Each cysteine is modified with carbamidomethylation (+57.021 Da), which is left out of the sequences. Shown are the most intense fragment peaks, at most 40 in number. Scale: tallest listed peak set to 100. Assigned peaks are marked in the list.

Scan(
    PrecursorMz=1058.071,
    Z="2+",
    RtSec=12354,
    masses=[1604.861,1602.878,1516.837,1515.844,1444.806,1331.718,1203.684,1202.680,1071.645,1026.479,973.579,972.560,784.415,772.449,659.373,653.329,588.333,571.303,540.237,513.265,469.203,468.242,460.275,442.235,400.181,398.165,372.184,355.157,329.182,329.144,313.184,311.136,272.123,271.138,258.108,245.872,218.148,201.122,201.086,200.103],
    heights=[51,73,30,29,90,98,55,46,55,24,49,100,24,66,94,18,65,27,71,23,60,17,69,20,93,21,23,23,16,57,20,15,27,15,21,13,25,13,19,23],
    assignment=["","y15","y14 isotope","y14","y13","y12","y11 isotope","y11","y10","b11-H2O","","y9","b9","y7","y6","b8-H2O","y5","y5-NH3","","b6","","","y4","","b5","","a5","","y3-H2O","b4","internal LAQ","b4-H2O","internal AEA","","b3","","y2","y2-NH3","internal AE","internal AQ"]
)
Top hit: GAEAALSALEMVSLLAQLEAK (confident)
Mods: none; Calculated mass: 2114.1293 Da; Backbone bonds with an ion: 15 of 20; Protein: 6,7-dimethyl-8-ribityllumazine synthase (ribH, Q9HWX5); Protein positions: 138-158; Neutral mass: 2114.127 Da

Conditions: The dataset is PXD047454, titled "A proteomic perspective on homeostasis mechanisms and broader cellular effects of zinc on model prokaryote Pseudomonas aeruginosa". Sample: Pseudomonas aeruginosa PAO1. Experimental condition: material: cells; medium: M9 minimal medium; time: 16 h (mid-log phase). Digestion was done with trypsin. Mass spectrometer used: Q Exactive.